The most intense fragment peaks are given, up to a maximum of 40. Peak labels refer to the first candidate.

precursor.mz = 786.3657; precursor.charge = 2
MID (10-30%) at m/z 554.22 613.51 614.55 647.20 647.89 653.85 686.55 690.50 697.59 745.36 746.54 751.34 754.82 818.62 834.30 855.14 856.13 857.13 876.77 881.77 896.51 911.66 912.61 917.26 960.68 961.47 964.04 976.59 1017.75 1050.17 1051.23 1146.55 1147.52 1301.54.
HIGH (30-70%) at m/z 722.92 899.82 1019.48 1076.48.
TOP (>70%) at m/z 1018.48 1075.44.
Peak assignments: 834.30 [y(8)] | 1018.48 [y(10)] | 1075.44 [y(11)] | 1146.55 [y(12)] | 554.22 [b(5)] | 745.36 [y(7)-H2O] | 1019.48 [y(10) isotope] | 1076.48 [y(11) isotope] | 1147.52 [y(12) isotope]
Top hit: YDFAGPSAGSELETK [90%]
PTMs: none | Formula: C69H102N16O26 | Precursor error: +1.1 ppm | Measured neutral mass: 1570.717 Da

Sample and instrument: Sample organism: Drosophila melanogaster. Sample conditions: material: whole larvae; genotype: act-Gal4, Gal80ts > UAS-Ihog-RFP; treatment: RFP-Trap pull-down of Ihog-RFP; time: 18 h transgene expression; extract: RFP-Trap immunoprecipitate. Proteolysis: trypsin. Run on LTQ Orbitrap Velos, fragmented with CID. Expect fragment mass errors of up to 0.5 m/z.